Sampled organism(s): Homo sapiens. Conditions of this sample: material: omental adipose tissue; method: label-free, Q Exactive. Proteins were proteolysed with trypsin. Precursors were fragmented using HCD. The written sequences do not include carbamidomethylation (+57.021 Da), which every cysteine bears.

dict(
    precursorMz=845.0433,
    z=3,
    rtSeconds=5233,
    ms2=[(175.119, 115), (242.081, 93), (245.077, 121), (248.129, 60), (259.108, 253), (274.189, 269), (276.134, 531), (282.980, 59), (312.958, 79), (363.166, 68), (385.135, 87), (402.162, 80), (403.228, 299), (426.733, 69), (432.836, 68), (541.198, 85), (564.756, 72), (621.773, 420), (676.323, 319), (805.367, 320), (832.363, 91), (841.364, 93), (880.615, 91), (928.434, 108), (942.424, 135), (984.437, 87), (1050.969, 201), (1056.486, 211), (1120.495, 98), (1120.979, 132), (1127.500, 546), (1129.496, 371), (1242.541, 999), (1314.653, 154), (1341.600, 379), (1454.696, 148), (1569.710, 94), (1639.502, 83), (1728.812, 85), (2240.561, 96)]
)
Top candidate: FQSADETGQDLVN[Deamidated]ANHEASDEVR
ID confidence: 0.98
Chemical formula: C103H157N31O44
Theoretical neutral mass: 2532.1001 Da
Mass error: +3.2 ppm
Bond coverage: 15 of 22
Source protein: Spectrin alpha chain, erythrocytic 1 (SPTA1, P02549)
Protein's organism: Homo sapiens
Explained peaks: {"175.119": "y1", "245.077": "internal DE", "259.108": "b2-NH3", "274.189": "y2", "276.134": "b2", "363.166": "b3", "402.162": "internal QSAD", "403.228": "y3", "621.773": "y11^2+", "676.323": "y6", "805.367": "y7", "928.434": "y17^2+", "942.424": "y8", "984.437": "y18-NH3^2+", "1056.486": "y9", "1120.495": "y21-H2O^2+", "1120.979": "y21-NH3^2+", "1127.500": "y10", "1129.496": "y21^2+", "1242.541": "y11", "1341.600": "y12", "1454.696": "y13", "1569.710": "y14"}